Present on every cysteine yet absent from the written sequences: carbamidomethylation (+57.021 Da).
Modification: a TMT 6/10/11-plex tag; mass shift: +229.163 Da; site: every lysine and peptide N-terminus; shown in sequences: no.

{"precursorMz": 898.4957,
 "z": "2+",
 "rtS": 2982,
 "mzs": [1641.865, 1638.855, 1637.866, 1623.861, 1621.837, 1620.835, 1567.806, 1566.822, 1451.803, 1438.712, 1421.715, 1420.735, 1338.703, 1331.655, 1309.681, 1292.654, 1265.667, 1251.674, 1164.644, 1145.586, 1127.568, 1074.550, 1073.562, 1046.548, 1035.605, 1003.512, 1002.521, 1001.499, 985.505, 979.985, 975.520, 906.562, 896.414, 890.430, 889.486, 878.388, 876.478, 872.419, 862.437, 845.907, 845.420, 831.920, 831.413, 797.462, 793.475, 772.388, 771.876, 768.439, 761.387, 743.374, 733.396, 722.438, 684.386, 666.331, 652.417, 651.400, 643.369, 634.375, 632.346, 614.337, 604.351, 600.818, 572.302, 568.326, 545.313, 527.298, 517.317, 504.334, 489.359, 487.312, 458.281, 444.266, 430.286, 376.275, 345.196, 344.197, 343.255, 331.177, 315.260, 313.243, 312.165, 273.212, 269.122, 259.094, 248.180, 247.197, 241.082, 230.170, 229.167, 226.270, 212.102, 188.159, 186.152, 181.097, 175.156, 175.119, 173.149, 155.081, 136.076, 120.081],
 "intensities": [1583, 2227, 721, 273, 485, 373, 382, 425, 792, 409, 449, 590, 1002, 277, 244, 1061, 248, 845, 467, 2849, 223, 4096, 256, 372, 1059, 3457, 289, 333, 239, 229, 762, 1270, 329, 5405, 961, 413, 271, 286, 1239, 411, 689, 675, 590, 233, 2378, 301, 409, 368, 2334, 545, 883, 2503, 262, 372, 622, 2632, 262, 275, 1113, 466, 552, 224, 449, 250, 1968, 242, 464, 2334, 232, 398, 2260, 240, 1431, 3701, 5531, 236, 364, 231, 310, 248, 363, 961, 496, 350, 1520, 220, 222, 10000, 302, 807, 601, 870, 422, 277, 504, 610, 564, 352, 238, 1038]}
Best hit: DLSSEELAAFQK
How sure: 99%
Mods: only the fixed ones | Error: -0.0 ppm | Bonds covered: 11 of 11 | Source protein: Large ribosomal subunit protein uL11m (MRPL11, Q9Y3B7) | Protein's organism: Homo sapiens | Neutral mass: 1794.977 Da
Peak annotations: imm(F) (120.081), cleaved tag (230.170), internal EE-H2O (241.082), internal EE (259.094), b1 (345.196), y1 (376.275), a2 (430.286), b2 (458.281), y2 (504.334), a3 (517.317), b3-H2O (527.298), b3 (545.313), a4 (604.351), b4-H2O (614.337), b4 (632.346), y3-NH3 (634.375), y3 (651.400), y4 (722.438), a5 (733.396), b5-H2O (743.374), b5 (761.387), y5 (793.475), a6 (862.437), b6-H2O (872.419), prec-H2O(2+) (889.486), b6 (890.430), y6 (906.562), a7 (975.520), b7-H2O (985.505), b7 (1003.512), y7 (1035.605), a8 (1046.548), b8 (1074.550), b9-H2O (1127.568), b9 (1145.586), y8 (1164.644), y9 (1251.674), b10 (1292.654), y10 (1338.703), y11 (1451.803)

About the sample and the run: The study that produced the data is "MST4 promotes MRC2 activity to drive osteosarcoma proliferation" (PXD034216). The biological source of the sample is Homo sapiens. Conditions of this sample: strain: SaOS-2; material: osteosarcoma cells; tmt mix: MST4 overexpression and empty vector control, three replicates each. The enzyme used for digestion was trypsin. Which instrument and fragmentation? Orbitrap Fusion and HCD.